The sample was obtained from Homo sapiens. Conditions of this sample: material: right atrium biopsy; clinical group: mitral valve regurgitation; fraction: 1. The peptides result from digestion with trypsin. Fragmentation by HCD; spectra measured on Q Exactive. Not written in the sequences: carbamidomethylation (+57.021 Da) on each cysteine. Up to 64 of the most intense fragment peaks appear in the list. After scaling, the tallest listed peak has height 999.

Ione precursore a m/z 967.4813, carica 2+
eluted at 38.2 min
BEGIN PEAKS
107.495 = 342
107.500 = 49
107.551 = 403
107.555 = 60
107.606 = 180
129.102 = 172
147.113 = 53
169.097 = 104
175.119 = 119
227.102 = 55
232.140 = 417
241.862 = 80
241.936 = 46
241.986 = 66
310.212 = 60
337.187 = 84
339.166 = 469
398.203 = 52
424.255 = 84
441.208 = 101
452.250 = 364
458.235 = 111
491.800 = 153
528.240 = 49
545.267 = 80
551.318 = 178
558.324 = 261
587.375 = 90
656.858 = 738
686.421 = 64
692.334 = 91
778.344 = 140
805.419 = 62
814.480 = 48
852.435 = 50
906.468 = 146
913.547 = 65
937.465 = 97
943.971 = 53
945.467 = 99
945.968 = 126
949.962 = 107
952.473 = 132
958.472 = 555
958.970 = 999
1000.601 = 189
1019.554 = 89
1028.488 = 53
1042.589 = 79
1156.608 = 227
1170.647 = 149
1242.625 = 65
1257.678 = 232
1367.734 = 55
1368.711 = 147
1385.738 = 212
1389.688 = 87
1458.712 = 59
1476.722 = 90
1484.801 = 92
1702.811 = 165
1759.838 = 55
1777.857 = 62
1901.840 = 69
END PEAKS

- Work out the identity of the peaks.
  175.119 [y1] | 232.140 [y2] | 458.235 [y4] | 545.267 [y5] | 692.334 [y6] | 805.419 [y7] | 906.468 [y8] | 1019.554 [y9] | 1156.608 [y10] | 656.858 [y11^2] | 778.344 [b8] | 1028.488 [b10] | 1242.625 [b12] | 1389.688 [b13] | 1476.722 [b14] | 1702.811 [b16] | 1759.838 [b17] | 441.208 [y4-17] | 528.240 [y5-17] | 1458.712 [b14-18] | 958.472 [prec-18^2] | 958.970 [prec-17^2] | 227.102 [PE internal]

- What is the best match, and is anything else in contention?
  GSSAGFDRHITIFSPEGR
ID confidence: 0.99

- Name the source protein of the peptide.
  Proteasome subunit alpha type-6 (PSMA6, P60900), residues 4 to 21.

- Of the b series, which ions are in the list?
  b8, b10, b12, b13, b14, b16 and b17.

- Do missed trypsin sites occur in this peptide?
  1 (after R8).

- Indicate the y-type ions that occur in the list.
  y1, y2, y4, y5, y6, y7, y8, y9, y10 and y11.